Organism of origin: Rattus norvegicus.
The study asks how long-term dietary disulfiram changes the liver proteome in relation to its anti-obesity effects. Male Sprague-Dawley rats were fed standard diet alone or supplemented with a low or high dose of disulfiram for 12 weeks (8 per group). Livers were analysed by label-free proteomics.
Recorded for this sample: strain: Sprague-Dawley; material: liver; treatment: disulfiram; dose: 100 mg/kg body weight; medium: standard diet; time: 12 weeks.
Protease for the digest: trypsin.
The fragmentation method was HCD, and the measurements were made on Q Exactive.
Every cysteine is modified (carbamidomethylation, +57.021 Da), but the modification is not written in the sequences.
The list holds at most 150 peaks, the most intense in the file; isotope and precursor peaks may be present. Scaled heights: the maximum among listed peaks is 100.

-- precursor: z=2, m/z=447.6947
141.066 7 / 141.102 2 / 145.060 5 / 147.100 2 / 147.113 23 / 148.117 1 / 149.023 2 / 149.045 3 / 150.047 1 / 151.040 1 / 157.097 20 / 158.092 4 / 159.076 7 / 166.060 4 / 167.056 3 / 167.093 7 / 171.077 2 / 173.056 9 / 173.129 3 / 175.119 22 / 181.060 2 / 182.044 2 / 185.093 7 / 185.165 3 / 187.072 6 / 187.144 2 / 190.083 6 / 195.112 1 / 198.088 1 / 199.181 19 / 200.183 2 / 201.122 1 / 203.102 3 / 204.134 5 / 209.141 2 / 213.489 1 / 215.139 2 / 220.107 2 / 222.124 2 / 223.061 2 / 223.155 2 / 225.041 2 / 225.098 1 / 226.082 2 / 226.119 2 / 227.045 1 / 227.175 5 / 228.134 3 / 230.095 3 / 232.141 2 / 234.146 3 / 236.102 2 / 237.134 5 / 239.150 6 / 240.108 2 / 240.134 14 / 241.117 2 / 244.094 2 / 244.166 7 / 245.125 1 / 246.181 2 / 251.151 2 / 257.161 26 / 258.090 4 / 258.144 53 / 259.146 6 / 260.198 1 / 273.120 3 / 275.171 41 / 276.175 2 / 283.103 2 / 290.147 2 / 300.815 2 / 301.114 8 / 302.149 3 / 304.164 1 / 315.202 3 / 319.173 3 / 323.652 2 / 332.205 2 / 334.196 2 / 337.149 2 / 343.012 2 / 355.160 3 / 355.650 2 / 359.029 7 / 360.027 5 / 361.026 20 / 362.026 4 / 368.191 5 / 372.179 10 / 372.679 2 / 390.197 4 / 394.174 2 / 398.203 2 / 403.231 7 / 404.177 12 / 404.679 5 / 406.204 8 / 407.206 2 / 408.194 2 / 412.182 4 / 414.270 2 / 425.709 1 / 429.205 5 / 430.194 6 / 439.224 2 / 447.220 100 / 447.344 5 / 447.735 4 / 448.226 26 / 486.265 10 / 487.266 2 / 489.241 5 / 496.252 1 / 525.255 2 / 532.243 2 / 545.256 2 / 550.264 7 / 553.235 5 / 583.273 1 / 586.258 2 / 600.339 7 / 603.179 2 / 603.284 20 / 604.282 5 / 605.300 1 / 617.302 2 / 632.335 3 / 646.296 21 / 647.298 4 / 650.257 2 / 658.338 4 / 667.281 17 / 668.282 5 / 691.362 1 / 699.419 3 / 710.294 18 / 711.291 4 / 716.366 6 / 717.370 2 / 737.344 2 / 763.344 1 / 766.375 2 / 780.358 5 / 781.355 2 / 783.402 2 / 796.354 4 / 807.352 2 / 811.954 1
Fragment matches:
175.12 y1
290.15 y2
403.23 y3
550.26 y4
710.29 y5
355.65 y5++
807.35 y6
404.18 y6++
185.09 b2
158.09 y1-NH3
273.12 y2-NH3
486.27 y4-CH4SO
646.30 y5-CH4SO
323.65 y5-CH4SO++
372.18 y6-CH4SO++
157.10 a2
372.68 y6-CH4SO++ isotope
404.68 y6++ isotope
487.27 y4-CH4SO isotope
647.30 y5-CH4SO isotope
Potential peptides:
  SPCM[Oxidation]LDR (0.99)
Elemental formula: C34H59N11O13S2; Monoisotopic mass: 893.3735 Da; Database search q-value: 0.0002; Protein match: Cytochrome P450 2C12, female-specific (Cyp2c12, P11510); Organism: Rattus norvegicus